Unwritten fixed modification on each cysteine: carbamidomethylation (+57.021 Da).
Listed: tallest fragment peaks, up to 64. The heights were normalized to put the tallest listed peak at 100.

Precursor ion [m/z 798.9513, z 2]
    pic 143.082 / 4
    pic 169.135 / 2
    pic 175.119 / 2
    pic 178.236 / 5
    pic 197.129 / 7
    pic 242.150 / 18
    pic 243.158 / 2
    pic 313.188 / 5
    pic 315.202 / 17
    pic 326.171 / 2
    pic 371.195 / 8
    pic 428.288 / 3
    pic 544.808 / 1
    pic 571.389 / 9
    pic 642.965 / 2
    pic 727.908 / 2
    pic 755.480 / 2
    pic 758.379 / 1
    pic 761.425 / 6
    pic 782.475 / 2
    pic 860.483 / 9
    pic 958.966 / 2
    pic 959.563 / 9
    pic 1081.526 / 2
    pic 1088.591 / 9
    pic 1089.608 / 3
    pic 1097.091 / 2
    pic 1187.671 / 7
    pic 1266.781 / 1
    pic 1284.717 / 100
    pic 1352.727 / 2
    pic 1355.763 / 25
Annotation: y1 +R = 175.12 | y6 = 761.43 | y7 +V = 860.48 | y8 +V = 959.56 | y9 +E = 1088.59 | y9^2 = 544.81 | y10 +V = 1187.67 | y11 +P = 1284.72 | y12 +A = 1355.76 | y13^2 +V = 727.91 | b2 +AA = 143.08 | b3 +V = 242.15 | b4 +A = 313.19 | internal PV-CO = 169.14 | internal PV = 197.13 | internal PVE = 326.17
Proposed peptide: AAVAPVEVVKEEVTR
Assignment confidence: confident, 99%
Modified residues: none
Elemental formula: C70H121N19O23
Precursor error: -0.1 ppm
Backbone bonds with an ion: 9 of 14
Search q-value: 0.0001
Protein: Ribosome-binding protein 1-like isoform X1 (LOC113504836, A0A7E5WSG9)
Position in protein: 217-231
Measured neutral mass: 1595.888 Da
Order not shown by the fragments: K10-T14

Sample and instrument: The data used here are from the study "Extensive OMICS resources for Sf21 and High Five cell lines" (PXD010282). Species in the dataset: Spodoptera frugiperda and Trichoplusia ni. The sample: strain: High Five; material: cells; extract: tryptic peptides, high pH reversed-phase prefractionated; method: MaxQuant Andromeda peak list, HCD FTMS. The proteins had been digested by trypsin. Multiply charged fragments may be listed at their singly charged m/z, since the data were charge-deconvoluted.